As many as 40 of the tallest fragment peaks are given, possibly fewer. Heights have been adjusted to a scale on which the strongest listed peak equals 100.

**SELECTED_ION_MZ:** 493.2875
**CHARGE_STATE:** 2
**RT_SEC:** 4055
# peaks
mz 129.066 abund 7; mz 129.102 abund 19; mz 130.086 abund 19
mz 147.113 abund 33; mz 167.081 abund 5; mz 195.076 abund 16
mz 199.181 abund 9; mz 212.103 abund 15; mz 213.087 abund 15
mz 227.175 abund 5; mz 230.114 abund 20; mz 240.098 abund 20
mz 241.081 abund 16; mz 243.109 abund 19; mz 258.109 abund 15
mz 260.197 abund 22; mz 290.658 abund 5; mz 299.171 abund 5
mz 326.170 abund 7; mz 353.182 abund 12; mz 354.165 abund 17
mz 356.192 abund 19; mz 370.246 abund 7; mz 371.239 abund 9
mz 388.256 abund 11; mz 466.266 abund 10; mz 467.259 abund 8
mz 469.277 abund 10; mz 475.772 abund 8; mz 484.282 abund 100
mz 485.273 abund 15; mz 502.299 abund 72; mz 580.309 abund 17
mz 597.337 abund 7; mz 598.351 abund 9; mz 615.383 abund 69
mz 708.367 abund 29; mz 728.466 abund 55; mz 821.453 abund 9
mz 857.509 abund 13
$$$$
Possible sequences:
1. QELLNQLK, 99%
Molecular formula: C43H76N12O14
Monoisotopic mass: 984.5604 Da
Precursor mass error: +0.1 ppm
Share of listed intensity explained: 73%
Bonds covered: 7 of 7
Peptide ends: one end was not made by the enzyme
Residues whose order the peaks leave open: none
Ions assigned: 129.102 = y1-H2O, 130.086 = y1-NH3, 147.113 = y1, 199.181 = internal LL-CO, 227.175 = internal LL, 230.114 = a2, 240.098 = b2-H2O, 241.081 = b2-NH3, 243.109 = internal NQ, 258.109 = b2, 260.197 = y2, 353.182 = b3-H2O, 354.165 = b3-NH3, 356.192 = internal LNQ, 370.246 = y3-H2O, 388.256 = y3, 466.266 = b4-H2O, 469.277 = internal LLNQ, 485.273 = y4-NH3, 502.299 = y4, 580.309 = b5-H2O, 598.351 = y5-NH3, 615.383 = y5, 708.367 = b6-H2O, 728.466 = y6, 821.453 = b7-H2O, 857.509 = y7

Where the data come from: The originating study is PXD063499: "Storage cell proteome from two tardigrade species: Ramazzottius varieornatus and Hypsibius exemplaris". Organisms in this study: Ramazzottius varieornatus and Hypsibius exemplaris. Digest: trypsin. Spectra were acquired by HCD fragmentation; the instrument was Orbitrap Exploris 480.